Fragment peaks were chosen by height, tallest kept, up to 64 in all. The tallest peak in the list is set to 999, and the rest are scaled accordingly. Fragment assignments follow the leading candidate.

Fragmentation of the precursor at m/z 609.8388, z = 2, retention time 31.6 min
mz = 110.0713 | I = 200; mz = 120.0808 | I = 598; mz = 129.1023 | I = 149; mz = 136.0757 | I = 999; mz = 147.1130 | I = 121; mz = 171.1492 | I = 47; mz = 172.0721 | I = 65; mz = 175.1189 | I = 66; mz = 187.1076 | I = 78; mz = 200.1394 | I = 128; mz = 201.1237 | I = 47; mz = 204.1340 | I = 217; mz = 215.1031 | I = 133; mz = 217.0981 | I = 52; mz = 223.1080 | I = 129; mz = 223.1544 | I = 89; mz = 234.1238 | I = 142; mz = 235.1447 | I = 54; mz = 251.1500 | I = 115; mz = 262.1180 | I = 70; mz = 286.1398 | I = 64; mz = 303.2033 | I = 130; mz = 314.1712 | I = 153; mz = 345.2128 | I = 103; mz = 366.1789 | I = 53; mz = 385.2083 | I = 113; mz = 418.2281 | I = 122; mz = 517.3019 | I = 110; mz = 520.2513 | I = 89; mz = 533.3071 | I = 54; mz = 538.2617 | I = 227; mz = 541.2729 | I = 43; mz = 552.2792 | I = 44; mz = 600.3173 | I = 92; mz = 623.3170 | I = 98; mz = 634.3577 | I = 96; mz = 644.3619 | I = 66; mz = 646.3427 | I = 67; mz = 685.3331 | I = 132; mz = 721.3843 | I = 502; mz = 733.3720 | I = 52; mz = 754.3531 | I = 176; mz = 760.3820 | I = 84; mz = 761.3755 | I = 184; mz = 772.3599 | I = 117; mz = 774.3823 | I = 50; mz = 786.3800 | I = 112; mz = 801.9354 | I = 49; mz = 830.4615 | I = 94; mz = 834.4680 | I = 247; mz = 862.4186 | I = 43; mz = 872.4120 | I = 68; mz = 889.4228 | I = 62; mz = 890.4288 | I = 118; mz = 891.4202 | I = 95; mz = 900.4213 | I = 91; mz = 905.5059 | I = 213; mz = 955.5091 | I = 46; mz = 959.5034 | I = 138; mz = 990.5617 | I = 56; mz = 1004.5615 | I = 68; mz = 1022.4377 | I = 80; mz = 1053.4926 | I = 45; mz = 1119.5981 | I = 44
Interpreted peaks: 175.1189 y1+; 533.3071 y5+; 634.3577 y6+; 721.3843 y7+; 834.4680 y8+; 905.5059 y9+; 1119.5981 y11+; 215.1031 b2+; 314.1712 b3+; 385.2083 b4+; 955.5091 b10-H2O+; 187.1076 a2+; 286.1398 int(DVA)
Putative peptide: VDVAISTSSLAR
Estimated probability: 0.99
PTMs: none | Chemical formula: C51H91N15O19 | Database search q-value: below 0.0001 | Stretches of unproven order: S8-A11
Probably mixed in: HIDTAFSYENEVDVGK/3 at m/z 608.62, with 147.1130 y1+; 204.1340 y2+; 251.1500 b2+; 303.2033 y3+; 366.1789 b3+; 418.2281 y4+; 517.3019 y5+; 538.2617 b5+; 646.3427 y6+; 685.3331 b6+; 760.3820 y7+; 772.3599 b7+; 889.4228 y8+

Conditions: Biological source: Scophthalmus maximus. Conditions of this sample: material: liver lipid droplets; time: 48 hours post-injection; treatment: PBS injection (control). The digesting enzyme was trypsin. Run on Q Exactive HF, fragmented with HCD.